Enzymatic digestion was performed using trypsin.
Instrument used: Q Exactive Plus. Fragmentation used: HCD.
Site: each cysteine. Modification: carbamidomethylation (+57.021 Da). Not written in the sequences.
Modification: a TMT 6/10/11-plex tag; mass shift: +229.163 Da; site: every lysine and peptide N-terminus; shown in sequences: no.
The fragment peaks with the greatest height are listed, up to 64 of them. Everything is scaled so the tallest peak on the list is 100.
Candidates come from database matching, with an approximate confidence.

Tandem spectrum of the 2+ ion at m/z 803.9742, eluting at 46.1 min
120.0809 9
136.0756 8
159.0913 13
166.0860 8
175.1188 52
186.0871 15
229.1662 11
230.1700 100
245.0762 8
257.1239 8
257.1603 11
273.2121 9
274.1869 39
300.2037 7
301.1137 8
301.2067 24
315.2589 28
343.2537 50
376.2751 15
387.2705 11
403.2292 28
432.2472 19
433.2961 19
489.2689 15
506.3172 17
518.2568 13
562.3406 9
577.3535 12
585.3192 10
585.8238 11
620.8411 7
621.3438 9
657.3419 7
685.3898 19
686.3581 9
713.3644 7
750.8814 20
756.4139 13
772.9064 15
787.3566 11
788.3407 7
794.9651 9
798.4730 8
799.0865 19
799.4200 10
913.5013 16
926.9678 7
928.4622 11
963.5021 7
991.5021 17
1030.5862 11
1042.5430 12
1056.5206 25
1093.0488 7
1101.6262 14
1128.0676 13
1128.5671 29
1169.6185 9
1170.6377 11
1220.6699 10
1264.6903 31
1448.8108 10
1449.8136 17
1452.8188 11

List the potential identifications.
IYAGTLSVGEIVR
Confidence in the match: near certain
Close rivals: none found

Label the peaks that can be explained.
* 136.0756 = Imm-Y
* 175.1188 = y(1)
* 230.1700 = tag ion
* 257.1603 = y(2)-NH3
* 274.1869 = y(2)
* 315.2589 = a(1)
* 343.2537 = b(1)
* 387.2705 = y(3)
* 506.3172 = b(2)
* 577.3535 = b(3)
* 794.9651 = p-H2O++
* 1030.5862 = y(10)
* 1101.6262 = y(11)
* 1220.6699 = b(10)
* 1264.6903 = y(12)

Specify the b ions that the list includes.
b1, b2, b3 and b10.

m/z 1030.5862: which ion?
At m/z 1030.5862 the ion is y(10), which denotes the last 10 residues (GTLSVGEIVR), charge 1+.

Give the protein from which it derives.
Elongation factor G (fusA, A0A6P1ZMF2), residues 332 to 344.